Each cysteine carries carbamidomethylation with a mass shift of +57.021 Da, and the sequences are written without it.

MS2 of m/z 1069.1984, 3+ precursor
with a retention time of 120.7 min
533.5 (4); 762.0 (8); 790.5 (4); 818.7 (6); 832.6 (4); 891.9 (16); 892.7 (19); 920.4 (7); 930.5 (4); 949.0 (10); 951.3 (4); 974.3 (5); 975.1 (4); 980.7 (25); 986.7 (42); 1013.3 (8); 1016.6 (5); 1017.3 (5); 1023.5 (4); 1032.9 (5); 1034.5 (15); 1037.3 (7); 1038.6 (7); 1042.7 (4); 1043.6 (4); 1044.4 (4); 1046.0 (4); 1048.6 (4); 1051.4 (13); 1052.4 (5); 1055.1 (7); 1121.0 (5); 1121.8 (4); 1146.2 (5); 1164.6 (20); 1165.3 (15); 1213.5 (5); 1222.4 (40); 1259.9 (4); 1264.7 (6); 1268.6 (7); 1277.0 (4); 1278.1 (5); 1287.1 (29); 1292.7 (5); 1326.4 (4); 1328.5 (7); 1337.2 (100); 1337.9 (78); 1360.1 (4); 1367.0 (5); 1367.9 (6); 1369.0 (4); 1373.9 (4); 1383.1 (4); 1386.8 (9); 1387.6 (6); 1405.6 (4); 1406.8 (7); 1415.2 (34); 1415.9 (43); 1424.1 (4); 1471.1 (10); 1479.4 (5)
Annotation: 1367.9 is y_12+ | 892.7 is y_15++ | 949.0 is y_16++ | 1013.3 is y_17++ | 1121.0 is y_19++ | 1164.6 is y_20++ | 1222.4 is y_21++ | 1287.1 is y_22++ | 1337.2 is y_23++ | 891.9 is y_23+++ | 1386.8 is y_24++ | 1415.2 is y_25++ | 1479.4 is y_26++ | 986.7 is y_26+++ | 1268.6 is b_23++ | 1023.5 is y_9-NH3+ | 1471.1 is y_26-NH3++ | 980.7 is y_26-H2O+++ | 1405.6 is b_13-NH3+ | 1369.0 is y_12+ isotope
Candidate: TFQGVTEDSTNEIFLRPETAQ[+0.9840]GIFVNYK
Assignment confidence: 0.55
Runners-up: TFQGVTEDSTN[+0.9840]EIFLRPETAQGIFVNYK (prob. 0.20); TFQGVTEDSTNEIFLRPETAQGIFVN[+0.9840]YK (prob. 0.15)
The site of the modification is ambiguous.
Neutral mass: 3204.573 Da

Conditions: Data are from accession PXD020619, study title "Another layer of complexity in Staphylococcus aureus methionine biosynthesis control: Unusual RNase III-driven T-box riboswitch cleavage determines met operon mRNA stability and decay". Sample: Staphylococcus aureus subsp. aureus str. Newman. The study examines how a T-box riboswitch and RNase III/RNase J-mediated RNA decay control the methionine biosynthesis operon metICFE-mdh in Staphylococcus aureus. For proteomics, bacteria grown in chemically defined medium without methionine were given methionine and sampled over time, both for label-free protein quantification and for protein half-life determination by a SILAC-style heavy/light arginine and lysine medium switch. Recorded for this sample: strain: Newman; material: cells; medium: chemically defined medium without methionine; treatment: methionine addition after methionine deprivation; dose: 10 mM methionine; time: 60 min after methionine addition; method: Orbitrap Elite, label-free. The proteins underwent trypsin digestion. The fragmentation method was CID. Fragment m/z values are accurate only to about 0.5.